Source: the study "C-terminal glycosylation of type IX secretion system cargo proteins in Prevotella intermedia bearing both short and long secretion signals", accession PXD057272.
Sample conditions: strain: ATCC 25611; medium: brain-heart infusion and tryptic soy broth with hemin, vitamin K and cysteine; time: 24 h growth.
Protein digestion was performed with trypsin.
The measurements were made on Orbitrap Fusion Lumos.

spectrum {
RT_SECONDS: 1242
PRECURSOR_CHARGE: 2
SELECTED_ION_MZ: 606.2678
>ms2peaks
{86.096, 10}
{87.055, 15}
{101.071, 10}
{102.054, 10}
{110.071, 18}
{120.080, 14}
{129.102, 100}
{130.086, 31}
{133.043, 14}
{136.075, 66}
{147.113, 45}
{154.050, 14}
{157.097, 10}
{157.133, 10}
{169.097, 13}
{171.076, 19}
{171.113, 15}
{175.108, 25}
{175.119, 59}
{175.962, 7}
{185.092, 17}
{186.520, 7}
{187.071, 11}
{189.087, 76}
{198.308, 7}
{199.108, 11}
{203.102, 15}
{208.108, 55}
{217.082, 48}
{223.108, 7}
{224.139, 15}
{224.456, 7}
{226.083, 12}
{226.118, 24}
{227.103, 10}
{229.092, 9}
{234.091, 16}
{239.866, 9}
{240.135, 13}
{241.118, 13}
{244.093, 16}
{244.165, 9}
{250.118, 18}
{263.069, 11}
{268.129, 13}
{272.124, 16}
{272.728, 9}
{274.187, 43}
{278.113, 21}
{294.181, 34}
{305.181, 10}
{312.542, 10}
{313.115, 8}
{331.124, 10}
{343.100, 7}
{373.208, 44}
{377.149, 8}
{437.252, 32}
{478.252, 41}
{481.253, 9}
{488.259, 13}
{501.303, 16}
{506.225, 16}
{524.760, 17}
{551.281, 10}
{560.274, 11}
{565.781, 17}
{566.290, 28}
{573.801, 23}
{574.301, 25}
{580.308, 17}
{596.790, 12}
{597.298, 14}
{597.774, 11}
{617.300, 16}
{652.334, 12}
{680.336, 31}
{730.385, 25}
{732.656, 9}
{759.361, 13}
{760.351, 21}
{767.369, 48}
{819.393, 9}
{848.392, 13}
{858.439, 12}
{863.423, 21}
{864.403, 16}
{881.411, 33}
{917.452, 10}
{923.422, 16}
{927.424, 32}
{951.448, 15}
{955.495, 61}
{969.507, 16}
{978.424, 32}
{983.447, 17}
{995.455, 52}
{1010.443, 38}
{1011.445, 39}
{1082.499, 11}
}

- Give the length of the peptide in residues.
  Peptide length = 10 residues.

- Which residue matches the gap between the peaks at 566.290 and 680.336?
  The gap amounts to 114.046; the matching residue is asparagine (N) at residue mass 114.043.

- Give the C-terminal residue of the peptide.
  R (arginine).

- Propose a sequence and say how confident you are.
  SENNSNEYVR, 0.99

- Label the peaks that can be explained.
  y1	175.119
y2	274.187
y3	437.252
y4	566.290
y5	680.336
y6	767.369
y7	881.411
y8	995.455
b2	217.082
b3	331.124
y8-NH3	978.424
b3-H2O	313.115
a2	189.087
internal-NEYV	506.225
imm N	87.055
imm E	102.054
imm Y	136.075

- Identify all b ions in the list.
  b2 and b3.

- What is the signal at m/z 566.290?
  m/z 566.290 is assigned as y4, that is, the last 4 residues (EYVR), charge 1+.